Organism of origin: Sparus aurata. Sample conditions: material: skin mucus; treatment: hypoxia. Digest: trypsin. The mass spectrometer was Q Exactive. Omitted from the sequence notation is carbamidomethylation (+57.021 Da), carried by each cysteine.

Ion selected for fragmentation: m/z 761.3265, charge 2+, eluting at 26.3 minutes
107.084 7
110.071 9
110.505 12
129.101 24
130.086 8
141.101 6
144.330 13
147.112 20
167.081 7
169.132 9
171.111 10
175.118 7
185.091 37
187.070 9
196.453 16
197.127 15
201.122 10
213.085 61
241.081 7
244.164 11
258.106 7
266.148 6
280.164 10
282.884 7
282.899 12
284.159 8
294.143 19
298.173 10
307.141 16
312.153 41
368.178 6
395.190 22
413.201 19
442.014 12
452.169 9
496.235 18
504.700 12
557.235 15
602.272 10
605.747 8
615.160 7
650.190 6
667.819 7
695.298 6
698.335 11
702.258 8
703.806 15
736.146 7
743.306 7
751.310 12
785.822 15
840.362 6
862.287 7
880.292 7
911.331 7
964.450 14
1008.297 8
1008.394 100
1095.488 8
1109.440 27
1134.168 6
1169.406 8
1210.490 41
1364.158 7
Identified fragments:
147.112,y1 +K
307.141,y2 +C
557.235,y4 +SY
751.310,y6 +GH
1008.394,y8 +PC
504.700,y8^2+
1109.440,y9 +T
1210.490,y10 +T
605.747,y10^2+
703.806,y12^2+ +PV
213.085,b2 +DP
312.153,b3 +V
413.201,b4 +T
129.101,y1-H2O
130.086,y1-NH3
695.298,y12-NH3^2+
294.143,b3-H2O
395.190,b4-H2O
496.235,b5-H2O
185.091,a2
284.159,a3
169.132,internal-PV-CO
197.127,internal-PV
201.122,internal-VT
280.164,internal-PVT-H2O
298.173,internal-PVT
452.169,internal-PCGH
702.258,internal-PCGHSY
110.071,immonium H
Putative peptide: DPVTTPCGHSYCK
Confidence: 0.99
Alternatives: none in contention
Mods: only the fixed ones; Error: -0.2 ppm; Cleavages seen: 9 of 12; Order not fixed by the main ion series: P6-C7, G8-H9, S10-Y11